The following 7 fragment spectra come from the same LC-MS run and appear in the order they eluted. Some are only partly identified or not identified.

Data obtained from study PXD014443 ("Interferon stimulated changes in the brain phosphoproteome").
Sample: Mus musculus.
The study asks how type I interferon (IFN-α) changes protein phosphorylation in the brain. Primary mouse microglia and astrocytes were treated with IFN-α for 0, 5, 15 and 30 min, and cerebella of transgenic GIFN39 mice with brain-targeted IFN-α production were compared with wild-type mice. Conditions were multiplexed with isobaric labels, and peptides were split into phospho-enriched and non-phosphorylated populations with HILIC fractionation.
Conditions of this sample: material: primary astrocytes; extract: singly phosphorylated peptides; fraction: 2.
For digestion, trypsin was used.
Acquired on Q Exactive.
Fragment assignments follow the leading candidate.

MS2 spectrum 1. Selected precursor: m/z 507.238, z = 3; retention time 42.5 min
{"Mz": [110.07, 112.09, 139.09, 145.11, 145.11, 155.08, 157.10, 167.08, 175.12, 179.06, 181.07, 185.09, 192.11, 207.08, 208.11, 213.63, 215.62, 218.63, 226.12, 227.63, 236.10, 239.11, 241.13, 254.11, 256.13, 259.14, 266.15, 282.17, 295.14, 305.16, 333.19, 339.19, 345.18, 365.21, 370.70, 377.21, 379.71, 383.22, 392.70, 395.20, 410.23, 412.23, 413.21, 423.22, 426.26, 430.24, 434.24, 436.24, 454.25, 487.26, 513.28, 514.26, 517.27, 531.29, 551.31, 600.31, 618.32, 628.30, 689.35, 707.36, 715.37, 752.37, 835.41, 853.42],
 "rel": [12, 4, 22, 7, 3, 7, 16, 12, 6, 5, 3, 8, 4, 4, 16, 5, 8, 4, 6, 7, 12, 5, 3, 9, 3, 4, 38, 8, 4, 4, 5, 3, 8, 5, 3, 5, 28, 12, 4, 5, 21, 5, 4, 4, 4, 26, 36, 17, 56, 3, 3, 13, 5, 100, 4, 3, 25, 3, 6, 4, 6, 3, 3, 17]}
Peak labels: y_3 +TRT (377.21), y_4 +G (434.24), y_5 +P (531.29), y_5²⁺ (266.15), y_6 +S (618.32), y_7 +P (715.37), b_1 +[+144.1021]-H (282.17), b_2 +T (383.22), b_2²⁺ (192.11), b_3 +A (454.25), b_3²⁺ (227.63), b_4 +P (551.31), y_2-NH3 (259.14), y_5-H2O (513.28), y_5-NH3 (514.26), y_6-H2O (600.31), y_8-H3PO4²⁺ (392.70), b_2-H2O (365.21), b_3-H2O (436.24), b_3-H2O²⁺ (218.63), b_6-H3PO4 (707.36), a_3 (426.26), int PG (155.08), int PS-CO (157.10), int PS-H2O (167.08), int PS (185.09), int APS (256.13), int PGTR (412.23), immonium H (110.07), immonium R-NH3 (112.09), tag ion (145.11)
Peptide call: [+144.1021]-HTAPSS[+79.9663]PSPGTRT [high, 90%]; alternatively [+144.1021]-HTAPS[+79.9663]SPSPGTRT [very low, 10%]
Modified residues: an iTRAQ 4-plex tag on the N-terminus and phosphorylation on S6; Theoretical neutral mass: 1518.6950 Da; Protein's organism: Mus musculus

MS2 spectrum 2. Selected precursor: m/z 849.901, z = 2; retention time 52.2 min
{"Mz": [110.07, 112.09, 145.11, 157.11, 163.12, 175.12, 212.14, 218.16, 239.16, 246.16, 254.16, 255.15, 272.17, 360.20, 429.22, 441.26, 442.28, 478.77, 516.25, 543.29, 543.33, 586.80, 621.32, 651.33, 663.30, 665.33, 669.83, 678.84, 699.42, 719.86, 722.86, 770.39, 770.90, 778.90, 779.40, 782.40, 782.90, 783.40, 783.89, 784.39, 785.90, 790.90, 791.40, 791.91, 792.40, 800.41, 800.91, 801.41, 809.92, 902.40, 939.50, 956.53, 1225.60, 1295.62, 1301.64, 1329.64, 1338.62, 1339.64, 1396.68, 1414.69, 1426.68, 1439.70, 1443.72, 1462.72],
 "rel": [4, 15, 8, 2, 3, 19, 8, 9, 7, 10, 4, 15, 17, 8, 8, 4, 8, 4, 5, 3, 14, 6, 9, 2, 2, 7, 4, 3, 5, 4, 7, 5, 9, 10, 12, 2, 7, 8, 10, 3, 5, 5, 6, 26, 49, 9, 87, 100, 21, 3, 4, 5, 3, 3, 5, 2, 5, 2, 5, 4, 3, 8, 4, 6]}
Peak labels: y_1 +R (175.12), y_2 +P (272.17), y_4 +GL (442.28), y_5 +T (543.33), y_6 +R (699.42), y_8 +QE (956.53), y_8²⁺ (478.77), y_9²⁺ +E (543.29), y_10²⁺ +S (586.80), b_1 +[+144.1021]-T (246.16), b_2 +N (360.20), y_1-H2O (157.11), y_2-H2O (254.16), y_2-NH3 (255.15), y_8-NH3 (939.50), y_11-H3PO4²⁺ (621.32), b_3-H3PO4 (429.22), b_4-H3PO4 (516.25), b_7-H3PO4 (902.40), b_11-H3PO4 (1329.64), b_11-H3PO4²⁺ (665.33), b_12-H3PO4 (1426.68), a_1 (218.16), precursor-H3PO4²⁺ (800.91), immonium R-NH3 (112.09), tag ion (145.11), precursor-H3PO4²⁺ iso1 (801.41)
Peptide call: [+144.1021]-TNS[+79.9663]SEQERTGLPR [high, 90%]; alternatively [+144.1021]-TNSS[+79.9663]EQERTGLPR [very low, 5%]
Modified residues: an iTRAQ 4-plex tag on the N-terminus and phosphorylation on S3; Theoretical neutral mass: 1697.7856 Da; Protein's organism: Mus musculus

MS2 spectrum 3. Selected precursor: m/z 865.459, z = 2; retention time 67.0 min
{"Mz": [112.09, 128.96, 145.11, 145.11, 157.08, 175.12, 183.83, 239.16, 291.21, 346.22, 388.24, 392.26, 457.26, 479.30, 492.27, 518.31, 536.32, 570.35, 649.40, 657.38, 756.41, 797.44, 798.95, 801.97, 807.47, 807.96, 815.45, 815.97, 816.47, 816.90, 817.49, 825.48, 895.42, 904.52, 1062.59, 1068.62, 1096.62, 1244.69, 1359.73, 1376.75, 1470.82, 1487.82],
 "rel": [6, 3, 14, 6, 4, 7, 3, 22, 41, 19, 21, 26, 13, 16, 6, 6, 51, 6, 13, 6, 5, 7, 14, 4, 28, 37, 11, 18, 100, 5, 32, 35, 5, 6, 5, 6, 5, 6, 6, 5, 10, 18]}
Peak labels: y_1 +K[+144.1021] (291.21), y_2 +T (392.26), y_3 +S (479.30), y_4 +G (536.32), y_5 +L (649.40), y_7 +PA (817.49), y_8 +S (904.52), y_10 +SA (1062.59), b_2 +[+144.1021]-SR (388.24), y_4-H2O (518.31), y_12-H3PO4 (1244.69), b_3-H3PO4 (457.26), b_4-H3PO4 (570.35), b_5-H3PO4 (657.38), b_7-H3PO4 (815.45), b_7-H2O (895.42), b_9-H3PO4²⁺ (492.27), b_10-H3PO4 (1096.62), precursor-H3PO4²⁺ (816.47), immonium R-NH3 (112.09), tag ion (145.11)
Peptide call: [+144.1021]-SRS[+79.9663]LSASPALGSTK[+144.1021] [high, 95%]
Modified residues: an iTRAQ 4-plex tag on the N-terminus, phosphorylation on S3 and an iTRAQ 4-plex tag on K14; Theoretical neutral mass: 1728.9015 Da; Protein's organism: Mus musculus

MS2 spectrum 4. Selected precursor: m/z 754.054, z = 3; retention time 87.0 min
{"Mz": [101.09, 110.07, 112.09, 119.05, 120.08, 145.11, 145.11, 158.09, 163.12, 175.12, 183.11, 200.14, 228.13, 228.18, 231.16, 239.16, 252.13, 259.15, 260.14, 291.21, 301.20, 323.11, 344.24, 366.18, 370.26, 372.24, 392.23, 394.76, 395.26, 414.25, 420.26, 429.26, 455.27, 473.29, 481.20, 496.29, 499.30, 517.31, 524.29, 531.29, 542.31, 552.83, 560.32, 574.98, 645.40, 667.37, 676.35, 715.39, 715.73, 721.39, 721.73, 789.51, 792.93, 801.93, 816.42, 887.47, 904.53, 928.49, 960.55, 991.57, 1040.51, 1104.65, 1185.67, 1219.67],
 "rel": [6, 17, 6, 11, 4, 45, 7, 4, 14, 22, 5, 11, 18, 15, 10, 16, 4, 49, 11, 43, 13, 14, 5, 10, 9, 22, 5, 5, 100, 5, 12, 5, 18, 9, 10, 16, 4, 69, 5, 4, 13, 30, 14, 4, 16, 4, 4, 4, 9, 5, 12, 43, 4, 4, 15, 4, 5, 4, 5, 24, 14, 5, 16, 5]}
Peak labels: y_1 +K[+144.1021] (291.21), y_2 +E (420.26), y_3 +P (517.31), y_4 +K[+144.1021] (789.51), y_4²⁺ (395.26), y_5 +D (904.53), y_6 +S (991.57), y_6²⁺ (496.29), y_7 +I (1104.65), y_7²⁺ (552.83), y_8 +D (1219.67), y_9²⁺ +N (667.37), b_1 +[+144.1021]-N (259.15), b_2 +L (372.24), b_3 +T (473.29), b_4 +S (560.32), y_3-H2O (499.30), y_10-NH3²⁺ (715.39), y_12-H3PO4²⁺ (801.93), b_3-H2O (455.27), b_4-H2O (542.31), a_1 (231.16), a_2 (344.24), precursor-H3PO4³⁺ (721.39), int LN-CO (200.14), int LN (228.13), int K[+144.1021]P (370.26), tag ion (145.11), precursor-H3PO4³⁺ iso1 (721.73)
Peptide call: [+144.1021]-NLTSSS[+79.9663]LNDISDK[+144.1021]PEK[+144.1021] [low, 60%]; alternatively [+144.1021]-NLTSS[+79.9663]SLNDISDK[+144.1021]PEK[+144.1021] [very low, 35%]
Protein's organism: Mus musculus

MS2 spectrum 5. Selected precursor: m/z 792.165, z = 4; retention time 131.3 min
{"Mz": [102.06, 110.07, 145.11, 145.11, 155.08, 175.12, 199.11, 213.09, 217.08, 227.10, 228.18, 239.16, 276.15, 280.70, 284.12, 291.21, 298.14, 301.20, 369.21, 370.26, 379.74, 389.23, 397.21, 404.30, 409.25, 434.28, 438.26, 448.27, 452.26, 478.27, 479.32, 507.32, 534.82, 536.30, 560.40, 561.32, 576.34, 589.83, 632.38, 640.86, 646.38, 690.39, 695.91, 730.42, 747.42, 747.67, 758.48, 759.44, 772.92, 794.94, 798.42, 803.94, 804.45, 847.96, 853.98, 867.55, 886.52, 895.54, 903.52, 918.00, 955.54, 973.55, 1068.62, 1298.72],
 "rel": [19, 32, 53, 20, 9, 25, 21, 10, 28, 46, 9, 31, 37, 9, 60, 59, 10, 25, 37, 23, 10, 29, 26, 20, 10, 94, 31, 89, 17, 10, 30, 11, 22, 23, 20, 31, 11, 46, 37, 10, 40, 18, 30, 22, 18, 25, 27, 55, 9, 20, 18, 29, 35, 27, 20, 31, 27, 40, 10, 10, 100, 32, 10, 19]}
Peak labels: y_1 +K[+144.1021] (291.21), y_2 +I (404.30), y_3 +R (560.40), y_3²⁺ (280.70), y_5²⁺ +QE (409.25), b_1 +[+144.1021]-M (276.15), b_2 +L (389.23), b_4 +PK[+144.1021] (758.48), b_4²⁺ (379.74), b_5 +H (895.54), b_5²⁺ (448.27), b_7²⁺ +PE (561.32), b_8²⁺ +G (589.83), b_9²⁺ +I (646.38), b_10²⁺ +V (695.91), b_12²⁺ +SE (803.94), b_12³⁺ (536.30), b_14²⁺ +VE (918.00), y_6-H3PO4 (886.52), y_7-H3PO4 (973.55), b_11-H2O²⁺ (730.42), b_12-H2O²⁺ (794.94), a_5 (867.55), int PEG (284.12), int PEGI (397.21), int PK[+144.1021]H (507.32), immonium E (102.06), immonium H (110.07), tag ion (145.11), b_12²⁺ iso1 (804.45)
Peptide call: [+144.1021]-MLPK[+144.1021]HPEGIVSEVEM[+15.9949]LSS[+79.9663]QERIK[+144.1021] [high, 90%]; alternatively [+144.1021]-MLPK[+144.1021]HPEGIVSEVEM[+15.9949]LS[+79.9663]SQERIK[+144.1021] [very low, 10%]
Modified residues: an iTRAQ 4-plex tag on the N-terminus, an iTRAQ 4-plex tag on K4, oxidation on M15, phosphorylation on S18 and an iTRAQ 4-plex tag on K23; Theoretical neutral mass: 3164.6340 Da; Protein's organism: Mus musculus

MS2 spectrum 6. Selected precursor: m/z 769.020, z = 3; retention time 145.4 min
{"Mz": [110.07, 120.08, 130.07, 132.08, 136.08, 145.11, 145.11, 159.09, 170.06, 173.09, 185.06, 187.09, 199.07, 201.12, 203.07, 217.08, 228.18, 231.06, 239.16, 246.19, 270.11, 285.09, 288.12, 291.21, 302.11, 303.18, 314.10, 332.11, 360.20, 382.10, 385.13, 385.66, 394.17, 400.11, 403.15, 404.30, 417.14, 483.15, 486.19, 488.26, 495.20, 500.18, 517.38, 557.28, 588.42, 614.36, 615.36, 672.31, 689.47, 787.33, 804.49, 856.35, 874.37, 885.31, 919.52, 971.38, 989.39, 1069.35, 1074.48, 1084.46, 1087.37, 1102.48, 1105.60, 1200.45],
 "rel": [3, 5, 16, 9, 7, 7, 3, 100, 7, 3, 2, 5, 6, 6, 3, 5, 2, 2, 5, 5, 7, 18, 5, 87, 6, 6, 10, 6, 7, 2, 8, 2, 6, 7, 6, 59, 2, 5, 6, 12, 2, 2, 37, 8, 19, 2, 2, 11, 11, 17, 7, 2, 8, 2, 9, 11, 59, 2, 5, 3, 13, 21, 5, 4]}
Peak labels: y_1 +K[+144.1021] (291.21), y_2 +I (404.30), y_3 +L (517.38), y_4 +A (588.42), y_5 +T (689.47), y_6 +D (804.49), y_7 +D (919.52), y_8 +W (1105.60), b_2 +[+144.1021]-GT (303.18), b_3 +G (360.20), b_4 +Q (488.26), b_7 +S[+79.9663]DD (885.31), b_9 +SD (1087.37), b_10 +I (1200.45), b_5-H3PO4 (557.28), b_6-H3PO4 (672.31), b_7-H3PO4 (787.33), b_8-H3PO4 (874.37), b_9-H3PO4 (989.39), b_9-H2O (1069.35), b_10-H3PO4 (1102.48), int TA (173.09), int DS-H2O (185.06), int DT-H2O (199.07), int DS (203.07), int DT (217.08), int DD (231.06), int DTA-H2O (270.11), int DTA (288.12), int WD (302.11), int DDT-H2O (314.10), int DDT (332.11), int DDTA (403.15), int WDD (417.14), immonium W (159.09), tag ion (145.11)
Peptide call: [+144.1021]-GTGQS[+79.9663]DDSDIWDDTALIK[+144.1021] [very high, 99%]
Modified residues: an iTRAQ 4-plex tag on the N-terminus, phosphorylation on S5 and an iTRAQ 4-plex tag on K18; Theoretical neutral mass: 2304.0402 Da; Protein's organism: Mus musculus

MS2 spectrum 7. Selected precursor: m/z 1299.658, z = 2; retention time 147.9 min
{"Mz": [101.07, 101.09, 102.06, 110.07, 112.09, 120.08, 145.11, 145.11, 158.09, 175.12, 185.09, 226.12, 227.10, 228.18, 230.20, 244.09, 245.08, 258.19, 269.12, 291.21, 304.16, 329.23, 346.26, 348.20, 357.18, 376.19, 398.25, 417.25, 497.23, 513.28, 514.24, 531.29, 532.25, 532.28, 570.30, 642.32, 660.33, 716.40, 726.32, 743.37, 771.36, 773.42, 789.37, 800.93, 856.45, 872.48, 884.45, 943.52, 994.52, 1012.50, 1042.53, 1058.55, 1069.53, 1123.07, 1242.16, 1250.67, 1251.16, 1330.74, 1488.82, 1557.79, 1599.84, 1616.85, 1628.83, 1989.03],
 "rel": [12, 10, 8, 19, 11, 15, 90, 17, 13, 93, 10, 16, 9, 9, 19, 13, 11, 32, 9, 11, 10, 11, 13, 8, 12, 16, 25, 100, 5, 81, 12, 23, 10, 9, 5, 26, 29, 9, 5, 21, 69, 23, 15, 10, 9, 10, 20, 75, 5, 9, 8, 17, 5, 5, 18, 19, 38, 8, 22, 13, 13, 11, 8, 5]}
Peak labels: y_1 +R (175.12), y_2 +E (304.16), y_3 +L (417.25), y_4 +D (532.28), y_5 +Q (660.33), y_6 +I (773.42), y_7 +V (872.48), y_8 +A (943.52), y_9 +D (1058.55), y_10 +K[+144.1021] (1330.74), y_11²⁺ +T (716.40), y_12 +G (1488.82), y_16²⁺ (994.52), b_1 +[+144.1021]-I (258.19), b_2 +A (329.23), y_1-NH3 (158.09), y_13-NH3 (1599.84), b_3-H3PO4 (398.25), b_4-H3PO4 (513.28), b_5-H3PO4 (642.32), b_6-H3PO4 (771.36), b_7-H3PO4 (884.45), b_8-H3PO4 (1012.50), b_9-H3PO4 (1069.53), b_12-H3PO4 (1557.79), b_13-H3PO4 (1628.83), b_17-H3PO4²⁺ (1042.53), a_1 (230.20), precursor-H3PO4²⁺ (1250.67), int QD (244.09), int DE (245.08), int IQD (357.18), immonium Q (101.07), immonium E (102.06), immonium R-NH3 (112.09), tag ion (145.11), precursor-H3PO4²⁺ iso1 (1251.16)
Peptide call: [+144.1021]-IAS[+79.9663]DEEIQGTK[+144.1021]DAVIQDLER [high, 90%]
Modified residues: an iTRAQ 4-plex tag on the N-terminus, phosphorylation on S3 and an iTRAQ 4-plex tag on K11; Theoretical neutral mass: 2597.2829 Da